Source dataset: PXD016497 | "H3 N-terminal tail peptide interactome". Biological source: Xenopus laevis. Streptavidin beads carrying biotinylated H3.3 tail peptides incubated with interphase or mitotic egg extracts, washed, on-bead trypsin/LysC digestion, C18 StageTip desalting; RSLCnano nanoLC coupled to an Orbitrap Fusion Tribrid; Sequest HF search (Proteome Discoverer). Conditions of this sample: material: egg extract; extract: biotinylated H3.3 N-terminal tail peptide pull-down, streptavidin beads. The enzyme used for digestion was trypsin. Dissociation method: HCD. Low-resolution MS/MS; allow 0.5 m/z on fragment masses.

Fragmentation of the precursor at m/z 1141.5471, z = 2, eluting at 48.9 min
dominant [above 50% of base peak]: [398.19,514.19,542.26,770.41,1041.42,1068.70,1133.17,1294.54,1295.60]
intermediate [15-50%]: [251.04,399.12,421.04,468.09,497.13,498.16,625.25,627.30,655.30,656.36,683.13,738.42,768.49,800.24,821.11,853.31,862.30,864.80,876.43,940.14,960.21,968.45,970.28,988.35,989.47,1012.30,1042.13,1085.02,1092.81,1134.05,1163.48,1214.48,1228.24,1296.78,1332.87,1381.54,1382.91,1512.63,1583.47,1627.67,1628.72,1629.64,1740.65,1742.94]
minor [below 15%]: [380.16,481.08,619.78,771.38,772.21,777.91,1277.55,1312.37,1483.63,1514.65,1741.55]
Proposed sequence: ISFGHIDMSPESQDLQVHGGK, 99%
Mods: none
Chemical formula: C98H152N28O33S
Precursor mass error: -0.0 ppm
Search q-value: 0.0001
Precursor neutral mass: 2281.080 Da
Order not shown by the fragments: G4-H5, P10-E11, S12-Q13, H18-K21
Peak labels: 380.16 y4-H2O, 398.19 y4, 399.12 y4 isotope, 497.13 y5, 542.26 b5, 625.25 y6, 627.30 a6, 655.30 b6, 656.36 b6 isotope, 738.42 y7, 770.41 b7, 771.38 b7 isotope, 853.31 y8, 968.45 y18^2, 988.35 b9, 1041.42 y19^2, 1068.70 y10 or b20^2, 1085.02 y20^2, 1214.48 b11, 1277.55 y12-NH3, 1294.54 y12, 1295.60 y12 isotope, 1381.54 y13, 1512.63 y14, 1627.67 y15, 1628.72 y15 isotope